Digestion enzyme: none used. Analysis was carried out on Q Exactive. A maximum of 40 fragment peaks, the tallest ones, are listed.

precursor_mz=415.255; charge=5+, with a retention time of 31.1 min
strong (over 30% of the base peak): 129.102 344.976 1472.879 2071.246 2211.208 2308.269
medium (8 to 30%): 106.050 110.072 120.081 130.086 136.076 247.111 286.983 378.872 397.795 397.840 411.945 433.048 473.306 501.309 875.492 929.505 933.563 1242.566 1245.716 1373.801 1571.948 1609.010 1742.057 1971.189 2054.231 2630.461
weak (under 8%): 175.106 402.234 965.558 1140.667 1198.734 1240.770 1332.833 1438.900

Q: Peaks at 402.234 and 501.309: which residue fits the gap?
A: For a gap of 99.075, the match is valine (V), with residue mass 99.068.

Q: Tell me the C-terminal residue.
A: It is serine (S).

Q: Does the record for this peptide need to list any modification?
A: No, nothing to report.

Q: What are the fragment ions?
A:
- 106.050: y1 +S
- 875.492: y8
- 1245.716: y11 +KIE
- 1373.801: y12 +K
- 1472.879: y13 +V
- 1571.948: y14 +V
- 1742.057: y16 +AV
- 1971.189: y18 +TK
- 402.234: b4
- 501.309: b5 +V
- 175.106: a2
- 473.306: a5

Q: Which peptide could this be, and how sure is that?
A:
#1 TTKAVVVKKIETRDGKLVS: secure, 99%